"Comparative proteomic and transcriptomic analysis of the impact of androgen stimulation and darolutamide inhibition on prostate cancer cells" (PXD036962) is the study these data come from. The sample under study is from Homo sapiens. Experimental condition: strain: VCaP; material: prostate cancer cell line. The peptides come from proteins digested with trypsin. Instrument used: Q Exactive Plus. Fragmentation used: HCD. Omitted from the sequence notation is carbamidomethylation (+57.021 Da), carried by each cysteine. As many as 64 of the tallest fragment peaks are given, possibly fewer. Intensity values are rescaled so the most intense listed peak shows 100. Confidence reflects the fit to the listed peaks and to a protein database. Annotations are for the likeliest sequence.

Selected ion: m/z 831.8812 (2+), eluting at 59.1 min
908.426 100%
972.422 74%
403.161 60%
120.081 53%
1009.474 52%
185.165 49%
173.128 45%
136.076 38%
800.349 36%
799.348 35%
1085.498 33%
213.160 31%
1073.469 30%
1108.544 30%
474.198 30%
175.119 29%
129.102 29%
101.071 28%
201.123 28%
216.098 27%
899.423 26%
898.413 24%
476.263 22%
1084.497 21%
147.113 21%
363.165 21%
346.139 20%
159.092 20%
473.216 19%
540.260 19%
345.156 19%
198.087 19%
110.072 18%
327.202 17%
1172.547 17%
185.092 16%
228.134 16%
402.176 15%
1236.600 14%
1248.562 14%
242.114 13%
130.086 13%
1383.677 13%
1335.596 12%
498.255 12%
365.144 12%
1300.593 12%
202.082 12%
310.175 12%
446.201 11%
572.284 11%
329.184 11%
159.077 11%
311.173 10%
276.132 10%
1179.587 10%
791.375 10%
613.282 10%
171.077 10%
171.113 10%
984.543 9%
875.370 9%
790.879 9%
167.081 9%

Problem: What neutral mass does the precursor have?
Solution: 1661.748 Da, from (m/z − 1.00728) × 2.

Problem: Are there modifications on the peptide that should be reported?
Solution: Yes, namely oxidation on M13.

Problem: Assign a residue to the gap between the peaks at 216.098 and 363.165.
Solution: The spacing of 147.067 matches phenylalanine (F), whose residue mass is 147.068.

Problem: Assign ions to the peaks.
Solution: 175.119 (y1 +R), 540.260 (y4 +FM(+15.99)A), 875.370 (y7 +GYD), 972.422 (y8 +P), 1073.469 (y9 +T), 1172.547 (y10 +V), 1300.593 (y12 +GA), 216.098 (b2 +QS), 363.165 (b3 +F), 476.263 (y4-CH4SO), 908.426 (y8-CH4SO), 1009.474 (y9-CH4SO), 1108.544 (y10-CH4SO), 613.282 (y11-H2O 2+), 1236.600 (y12-CH4SO), 198.087 (b2-H2O), 345.156 (b3-H2O), 346.139 (b3-NH3), 402.176 (b4-H2O), 403.161 (b4-NH3), 473.216 (b5-H2O), 474.198 (b5-NH3), 572.284 (b6-H2O), 101.071 (a1), 171.113 (int. AV), 173.128 (int. VT-CO), 201.123 (int. VT), 228.134 (int. GAV), 276.132 (int. FGA), 329.184 (int. GAVT), 120.081 (imm(F)), 136.076 (imm(Y))

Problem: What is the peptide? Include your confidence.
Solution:
- QSFGAVTPGYDFM(+15.99)AR: confident
Probably mixed in: VLNSYWVGEDSTYK, 2+, precursor 830.90. Ions: 147.113 (y1), 213.160 (b2), 310.175 (y2), 327.202 (b3), 498.255 (y4), 799.348 (y7), 898.413 (y8), 1084.497 (y9)